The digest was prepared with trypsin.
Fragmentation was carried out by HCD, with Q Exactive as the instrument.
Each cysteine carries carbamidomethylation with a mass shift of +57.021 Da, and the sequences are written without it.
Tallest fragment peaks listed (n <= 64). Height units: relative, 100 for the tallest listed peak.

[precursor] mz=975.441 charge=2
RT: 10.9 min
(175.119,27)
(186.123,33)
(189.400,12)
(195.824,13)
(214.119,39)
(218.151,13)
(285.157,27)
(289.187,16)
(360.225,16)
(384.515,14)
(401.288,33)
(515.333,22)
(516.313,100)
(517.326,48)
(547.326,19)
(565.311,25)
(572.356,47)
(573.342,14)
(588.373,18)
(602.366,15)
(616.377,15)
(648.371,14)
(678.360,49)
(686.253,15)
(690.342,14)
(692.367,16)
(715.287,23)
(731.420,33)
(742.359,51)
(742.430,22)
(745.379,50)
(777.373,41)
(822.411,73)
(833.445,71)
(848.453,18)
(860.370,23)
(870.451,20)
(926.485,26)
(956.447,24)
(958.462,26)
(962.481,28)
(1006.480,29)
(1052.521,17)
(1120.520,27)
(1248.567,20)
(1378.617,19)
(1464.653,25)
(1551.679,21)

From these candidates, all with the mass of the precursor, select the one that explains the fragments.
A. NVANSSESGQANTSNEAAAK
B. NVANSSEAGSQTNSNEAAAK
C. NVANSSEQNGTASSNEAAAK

Answer: C

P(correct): 0.99
Labelled peaks: 186.12 = a2, 214.12 = b2, 218.15 = y2, 285.16 = b3, 289.19 = y3, 360.23 = y4, 690.34 = y7, 777.37 = y8, 860.37 = y18-NH3++, 1006.48 = y11, 1120.52 = y12, 1248.57 = y13, 1464.65 = y15, 1551.68 = y16